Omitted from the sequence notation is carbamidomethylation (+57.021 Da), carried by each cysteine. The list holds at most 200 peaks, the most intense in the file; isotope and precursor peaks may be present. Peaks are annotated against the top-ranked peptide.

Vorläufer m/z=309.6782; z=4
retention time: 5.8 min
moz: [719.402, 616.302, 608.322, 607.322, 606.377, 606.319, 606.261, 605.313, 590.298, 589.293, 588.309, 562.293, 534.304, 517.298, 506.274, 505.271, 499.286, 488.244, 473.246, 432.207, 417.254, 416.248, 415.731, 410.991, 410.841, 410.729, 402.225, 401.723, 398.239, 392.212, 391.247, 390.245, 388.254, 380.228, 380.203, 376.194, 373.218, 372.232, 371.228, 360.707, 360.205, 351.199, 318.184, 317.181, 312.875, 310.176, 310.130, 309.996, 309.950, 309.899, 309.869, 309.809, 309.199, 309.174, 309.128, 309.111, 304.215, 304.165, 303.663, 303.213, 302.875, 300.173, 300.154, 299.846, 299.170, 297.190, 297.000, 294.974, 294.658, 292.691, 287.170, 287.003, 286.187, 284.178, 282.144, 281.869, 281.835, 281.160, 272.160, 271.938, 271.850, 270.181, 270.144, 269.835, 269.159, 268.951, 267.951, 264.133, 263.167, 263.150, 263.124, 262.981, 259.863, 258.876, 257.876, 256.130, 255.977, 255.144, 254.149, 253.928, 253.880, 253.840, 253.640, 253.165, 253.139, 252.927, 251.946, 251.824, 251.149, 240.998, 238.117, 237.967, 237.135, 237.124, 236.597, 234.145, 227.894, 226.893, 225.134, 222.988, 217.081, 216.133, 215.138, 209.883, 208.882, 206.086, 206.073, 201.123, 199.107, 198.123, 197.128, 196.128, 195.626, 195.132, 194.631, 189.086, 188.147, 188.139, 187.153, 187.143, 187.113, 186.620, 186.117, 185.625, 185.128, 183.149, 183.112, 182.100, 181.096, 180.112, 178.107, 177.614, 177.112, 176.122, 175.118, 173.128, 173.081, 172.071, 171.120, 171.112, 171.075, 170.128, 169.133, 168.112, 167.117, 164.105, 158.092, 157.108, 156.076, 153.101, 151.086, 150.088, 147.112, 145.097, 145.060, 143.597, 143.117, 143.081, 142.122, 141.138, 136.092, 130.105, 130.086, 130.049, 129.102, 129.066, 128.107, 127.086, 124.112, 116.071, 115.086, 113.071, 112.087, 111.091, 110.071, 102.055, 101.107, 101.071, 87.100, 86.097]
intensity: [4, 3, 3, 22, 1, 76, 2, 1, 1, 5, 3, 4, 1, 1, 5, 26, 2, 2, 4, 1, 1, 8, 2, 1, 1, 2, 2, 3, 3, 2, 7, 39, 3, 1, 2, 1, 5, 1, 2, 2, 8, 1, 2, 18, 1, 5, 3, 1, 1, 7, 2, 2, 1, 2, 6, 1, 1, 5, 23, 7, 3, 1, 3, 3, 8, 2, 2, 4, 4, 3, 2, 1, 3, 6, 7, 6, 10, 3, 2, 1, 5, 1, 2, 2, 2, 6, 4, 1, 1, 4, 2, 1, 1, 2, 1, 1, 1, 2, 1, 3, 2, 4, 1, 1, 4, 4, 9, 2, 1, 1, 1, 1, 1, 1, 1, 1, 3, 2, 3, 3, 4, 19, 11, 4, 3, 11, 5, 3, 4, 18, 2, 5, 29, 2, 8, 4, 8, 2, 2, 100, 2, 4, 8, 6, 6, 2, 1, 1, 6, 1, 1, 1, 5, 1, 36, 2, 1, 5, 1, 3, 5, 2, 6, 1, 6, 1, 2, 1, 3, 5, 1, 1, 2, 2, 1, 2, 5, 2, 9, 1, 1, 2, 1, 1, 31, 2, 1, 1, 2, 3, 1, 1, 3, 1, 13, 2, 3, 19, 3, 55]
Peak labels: 175.118 is y1+ +R, 303.213 is y2+ +K, 390.245 is y3+ +S, 195.626 is y3++, 505.271 is y4+ +D, 253.139 is y4++, 606.319 is y5+ +T, 303.663 is y5++, 719.402 is y6+ +I, 360.205 is y6++, 410.729 is y7++ +T, 216.133 is b2+ +KS, 317.181 is b3+ +T, 416.248 is b4+ +V, 517.298 is b5+ +T, 157.108 is y1-H2O+, 158.092 is y1-NH3+, 286.187 is y2-NH3+, 143.597 is y2-NH3++, 372.232 is y3-H2O+, 373.218 is y3-NH3+, 187.113 is y3-NH3++, 488.244 is y4-NH3+, 588.309 is y5-H2O+, 589.293 is y5-NH3+, 294.658 is y5-H2O++, 351.199 is y6-H2O++, 401.723 is y7-H2O++, 198.123 is b2-H2O+, 199.107 is b2-NH3+, 299.170 is b3-H2O+, 300.154 is b3-NH3+, 150.088 is b3-H2O++, 398.239 is b4-H2O+, 499.286 is b5-H2O+, 101.107 is a1+, 188.139 is a2+, 388.254 is a4+, 171.075 is ST-H2O internal, 173.128 is TV-CO internal, 183.112 is TV-H2O internal, 187.143 is TI-CO internal, 189.086 is ST internal, 197.128 is TI-H2O internal, 201.123 is TV internal, 215.138 is TI internal, 217.081 is TD internal, 432.207 is TDSK internal, 86.097 is Imm-L/I, 112.087 is Imm-R-NH3, 87.100 is Imm-L/I isotope, 176.122 is y1+ isotope, 188.147 is TI-CO internal isotope, 196.128 is y3++ isotope, 253.640 is y4++ isotope, 300.173 is b3-H2O+ isotope, 304.165 is y5++ isotope, 304.215 is y2+ isotope, 318.184 is b3+ isotope, 360.707 is y6++ isotope, 391.247 is y3+ isotope, 402.225 is y7-H2O++ isotope, 417.254 is b4+ isotope, 506.274 is y4+ isotope, 590.298 is y5-NH3+ isotope, 607.322 is y5+ isotope, 608.322 is y5+ 2nd isotope
Suggested sequence: KSTVTITDSKR
Posterior probability: 0.99
Lower-ranked matches: none
PTMs: none
Molecular formula: C51H94N16O19
Error: -3.6 ppm
Matched intensity: 60%
Bond coverage: 9 of 10
Protein match: Titin (Ttn, A2ASS6)
Position in protein: 15534-15544
Taxon: Mus musculus
Precursor neutral mass: 1234.684 Da
Order taken from the database: K1-S2

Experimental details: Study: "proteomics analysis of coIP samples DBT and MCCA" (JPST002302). The biological material was derived from Mus musculus. Enzyme used for proteolysis: trypsin. The instrument was Q Exactive, and the fragmentation method was HCD.